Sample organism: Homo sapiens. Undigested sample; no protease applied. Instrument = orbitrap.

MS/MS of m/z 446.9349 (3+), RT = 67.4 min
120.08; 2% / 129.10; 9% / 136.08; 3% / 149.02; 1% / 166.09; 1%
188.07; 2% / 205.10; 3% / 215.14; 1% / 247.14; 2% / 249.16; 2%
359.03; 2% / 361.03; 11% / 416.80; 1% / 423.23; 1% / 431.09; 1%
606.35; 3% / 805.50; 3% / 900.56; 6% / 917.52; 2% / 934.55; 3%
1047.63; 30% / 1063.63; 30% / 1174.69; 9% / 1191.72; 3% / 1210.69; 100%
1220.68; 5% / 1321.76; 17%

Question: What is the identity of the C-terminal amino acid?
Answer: F = phenylalanine.

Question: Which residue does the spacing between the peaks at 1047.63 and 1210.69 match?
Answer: The spacing comes out at 163.06. That corresponds to tyrosine (Y), residue mass 163.06.

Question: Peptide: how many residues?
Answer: 10 residues long.

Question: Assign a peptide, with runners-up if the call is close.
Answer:
1. KYIERIITRF - 99%

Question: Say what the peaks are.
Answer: 120.08 imm. F | 136.08 imm. Y | 166.09 y_1 | 215.14 IT internal | 423.23 y_3 | 805.50 y_6 | 917.52 y_7-NH3 | 934.55 y_7 | 1047.63 y_8 | 1210.69 y_9

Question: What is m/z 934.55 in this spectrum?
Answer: m/z 934.55: y_7, the last 7 residues (ERIITRF), charge 1+.